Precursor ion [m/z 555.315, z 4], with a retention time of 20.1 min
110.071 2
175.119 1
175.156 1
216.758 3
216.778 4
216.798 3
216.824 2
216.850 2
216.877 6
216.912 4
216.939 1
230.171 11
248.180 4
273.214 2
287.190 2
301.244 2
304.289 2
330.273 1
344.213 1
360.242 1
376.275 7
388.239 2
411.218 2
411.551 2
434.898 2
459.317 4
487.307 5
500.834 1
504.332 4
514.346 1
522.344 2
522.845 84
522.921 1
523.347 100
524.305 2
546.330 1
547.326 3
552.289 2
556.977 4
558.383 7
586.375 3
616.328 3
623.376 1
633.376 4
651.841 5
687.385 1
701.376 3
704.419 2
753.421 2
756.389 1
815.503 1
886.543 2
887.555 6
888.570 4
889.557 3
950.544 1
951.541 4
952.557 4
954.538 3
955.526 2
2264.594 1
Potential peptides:
  (+229.16)-QLQHTEHQAVLAEQK(+229.16)	90%
Chemical formula: C91[13C]8H162N26[15N]2O29
Share of listed intensity explained: 16%
Cleavages seen: 8 of 14
Neutral mass: 2217.231 Da
Peak labels: 110.071 = imm(H), 230.171 = cleaved tag, 376.275 = y1, 411.218 = b8(3+), 411.551 = b8(3+)+i, 434.898 = b9(3+), 487.307 = y2-NH3, 504.332 = y2, 552.289 = b7(2+), 616.328 = b8(2+), 633.376 = y3, 651.841 = b9(2+), 687.385 = y4-NH3, 701.376 = b10(2+), 704.419 = y4

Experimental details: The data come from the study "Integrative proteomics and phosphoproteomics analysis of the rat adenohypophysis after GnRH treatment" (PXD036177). This sample is of Rattus norvegicus origin. Sample conditions: material: adenohypophysis; multiplexed conditions: negative control and GnRH (gonadorelin) treated. Protease: trypsin. These are HCD spectra acquired on Q Exactive HF.